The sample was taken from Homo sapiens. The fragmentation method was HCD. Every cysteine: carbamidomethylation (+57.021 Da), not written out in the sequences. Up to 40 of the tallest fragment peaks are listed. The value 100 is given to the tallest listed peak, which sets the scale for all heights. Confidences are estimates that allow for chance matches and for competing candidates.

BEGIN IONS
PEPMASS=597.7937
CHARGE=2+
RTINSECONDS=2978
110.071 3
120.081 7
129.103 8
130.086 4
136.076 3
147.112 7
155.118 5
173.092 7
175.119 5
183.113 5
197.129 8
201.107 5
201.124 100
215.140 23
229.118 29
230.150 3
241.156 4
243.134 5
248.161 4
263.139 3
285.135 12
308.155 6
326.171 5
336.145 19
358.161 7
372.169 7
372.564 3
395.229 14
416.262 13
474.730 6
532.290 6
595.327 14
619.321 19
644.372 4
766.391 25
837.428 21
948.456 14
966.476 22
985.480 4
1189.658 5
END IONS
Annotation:
m/z 147.112: y1
m/z 248.161: y2
m/z 395.229: y3
m/z 532.290: y4
m/z 619.321: y5
m/z 766.391: y6
m/z 837.428: y7
m/z 966.476: y8
m/z 229.118: b2
m/z 358.161: b3
m/z 129.103: y1-H2O
m/z 130.086: y1-NH3
m/z 230.150: y2-H2O
m/z 948.456: y8-H2O
m/z 474.730: y8-H2O 2+
m/z 201.124: a2
m/z 215.140: int(LE-CO)
m/z 243.134: int(LE)
m/z 285.135: int(HF)
m/z 372.169: int(FSH)
m/z 110.071: imm H
m/z 120.081: imm F
Possible identities:
1) DLEAFSHFTK 99%
PTMs: none
Matched intensity: 74%
Protein match: Thyroid hormone receptor beta (THRB, P10828)
Taxon: Homo sapiens
Residues whose order the peaks leave open: D1-L2